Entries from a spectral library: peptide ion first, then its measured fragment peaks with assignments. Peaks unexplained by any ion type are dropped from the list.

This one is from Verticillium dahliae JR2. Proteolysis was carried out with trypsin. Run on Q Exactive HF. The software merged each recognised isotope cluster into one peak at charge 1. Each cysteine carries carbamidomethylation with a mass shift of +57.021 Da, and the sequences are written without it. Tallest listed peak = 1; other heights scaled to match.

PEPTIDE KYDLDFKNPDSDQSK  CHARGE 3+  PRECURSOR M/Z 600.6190
- 129.1026 (0.76) [y1-H2O];
- 130.0866 (0.06) [y1-NH3];
- 136.0762 (0.15) [imm(Y)];
- 147.1134 (0.08) [y1];
- 185.0926 (0.02) [internal-PD-CO];
- 201.1236 (0.09) [internal-DL-CO];
- 213.0868 (0.04) [internal-PD];
- 229.1188 (0.06) [internal-DL];
- 234.1458 (0.11) [y2];
- 251.1029 (0.05) [internal-YD-CO];
- 276.1711 (0.10) [internal-FK];
- 279.0983 (0.08) [internal-YD];
- 292.1659 (0.04) [b2];
- 300.1184 (0.04) [internal-PDS];
- 344.1461 (0.09) [internal-DLD];
- 344.1931 (0.06) [y3-H2O];
- 345.1773 (0.11) [y3-NH3];
- 362.2041 (0.10) [y3];
- 390.2148 (0.04) [internal-FKN];
- 407.1924 (0.05) [b3];
- 415.1450 (0.07) [internal-PDSD];
- 477.2308 (0.05) [y4];
- 507.2097 (0.07) [internal-YDLD];
- 520.2772 (0.05) [b4];
- 543.2036 (0.05) [internal-PDSDQ];
- 564.2634 (0.22) [y5];
- 617.2933 (0.02) [b5-H2O];
- 635.3024 (0.14) [b5];
- 679.2894 (0.16) [y6];
- 754.3782 (0.06) [a6];
- 758.3383 (0.07) [y7-H2O];
- 759.3199 (0.02) [y7-NH3];
- 776.3437 (1.00) [y7];
- 782.3700 (0.12) [b6];
- 890.3855 (0.28) [y8];
- 910.4690 (0.14) [b7];
- 1018.4720 (0.04) [y9]
Confidence in the match: 99%

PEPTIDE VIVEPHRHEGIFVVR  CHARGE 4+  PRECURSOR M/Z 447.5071
- 175.1192 (0.22) [y1];
- 185.1652 (0.56) [a2];
- 213.1603 (0.16) [b2];
- 257.1608 (0.03) [y2-NH3];
- 274.1880 (0.08) [y2];
- 373.2560 (0.10) [y3];
- 391.2195 (0.03) [internal-PHR];
- 520.3257 (0.25) [y4];
- 690.4287 (0.18) [y6];
- 787.9286 (0.07) [y13++];
- 819.4786 (0.07) [y7];
- 956.5436 (0.10) [y8];
- 1112.6324 (0.08) [y9];
- 1249.6945 (0.17) [y10];
- 1329.7170 (0.07) [y11-NH3];
- 1346.7456 (1.00) [y11];
- 1457.7820 (0.08) [y12-H2O];
- 1475.7942 (0.17) [y12]
Confidence in the match: 99%